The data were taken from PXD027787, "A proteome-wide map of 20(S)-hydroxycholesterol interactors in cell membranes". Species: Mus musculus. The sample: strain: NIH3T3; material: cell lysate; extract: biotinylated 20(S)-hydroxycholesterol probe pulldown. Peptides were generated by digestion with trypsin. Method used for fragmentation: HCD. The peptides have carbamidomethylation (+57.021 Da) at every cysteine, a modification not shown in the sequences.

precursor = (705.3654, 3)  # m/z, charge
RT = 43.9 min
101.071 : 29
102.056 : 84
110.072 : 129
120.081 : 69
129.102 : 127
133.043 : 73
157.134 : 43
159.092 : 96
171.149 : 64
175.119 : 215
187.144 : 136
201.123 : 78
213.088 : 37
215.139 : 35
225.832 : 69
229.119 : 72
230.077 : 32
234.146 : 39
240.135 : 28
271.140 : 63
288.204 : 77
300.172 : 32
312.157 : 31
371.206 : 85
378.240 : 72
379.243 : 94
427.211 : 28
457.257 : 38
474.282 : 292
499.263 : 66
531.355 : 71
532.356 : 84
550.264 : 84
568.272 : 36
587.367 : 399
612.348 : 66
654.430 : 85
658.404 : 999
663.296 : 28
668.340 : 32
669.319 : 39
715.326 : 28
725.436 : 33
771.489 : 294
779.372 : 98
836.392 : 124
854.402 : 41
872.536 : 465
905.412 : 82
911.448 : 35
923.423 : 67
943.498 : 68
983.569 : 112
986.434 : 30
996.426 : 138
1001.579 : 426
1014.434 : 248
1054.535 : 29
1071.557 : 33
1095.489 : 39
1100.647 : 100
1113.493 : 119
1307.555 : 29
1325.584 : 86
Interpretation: ESTIHTQGCVETIAIWLR [probable, 90%]
Chemical formula: C92H148N26O29S
Calculated monoisotopic mass: 2113.0626 Da
Precursor error: +5.6 ppm
Protein match: CD63 antigen (Cd63, P41731)
Taxon: Mus musculus
Neutral mass: 2113.074 Da
Labelled peaks:
101.071 : 29 Imm-Q
102.056 : 84 a1
110.072 : 129 Imm-H
120.081 : 69 unknown
129.102 : 127 unknown
133.043 : 73 Imm-C(cam)
157.134 : 43 unknown
159.092 : 96 Imm-W
171.149 : 64 unknown
175.119 : 215 y1
187.144 : 136 int TI-CO
201.123 : 78 int VE-CO
213.088 : 37 unknown
215.139 : 35 int TI
225.832 : 69 unknown
229.119 : 72 int VE
230.077 : 32 unknown
234.146 : 39 unknown
240.135 : 28 unknown
271.140 : 63 unknown
288.204 : 77 y2
300.172 : 32 int IW
312.157 : 31 unknown
371.206 : 85 int AIW
378.240 : 72 unknown
379.243 : 94 unknown
427.211 : 28 unknown
457.257 : 38 y3-NH3
474.282 : 292 y3
499.263 : 66 unknown
531.355 : 71 unknown
532.356 : 84 unknown
550.264 : 84 b5-H2O
568.272 : 36 b5
587.367 : 399 y4
612.348 : 66 unknown
654.430 : 85 unknown
658.404 : 999 y5
663.296 : 28 b12-H2O++
668.340 : 32 unknown
669.319 : 39 b6
715.326 : 28 unknown
725.436 : 33 unknown
771.489 : 294 y6
779.372 : 98 b7-H2O
836.392 : 124 b8-H2O
854.402 : 41 b8
872.536 : 465 y7
905.412 : 82 unknown
911.448 : 35 unknown
923.423 : 67 unknown
943.498 : 68 unknown
983.569 : 112 y8-H2O
986.434 : 30 a9
996.426 : 138 b9-H2O
1001.579 : 426 y8
1014.434 : 248 b9
1054.535 : 29 unknown
1071.557 : 33 unknown
1095.489 : 39 b10-H2O
1100.647 : 100 y9
1113.493 : 119 b10
1307.555 : 29 unknown
1325.584 : 86 b12-H2O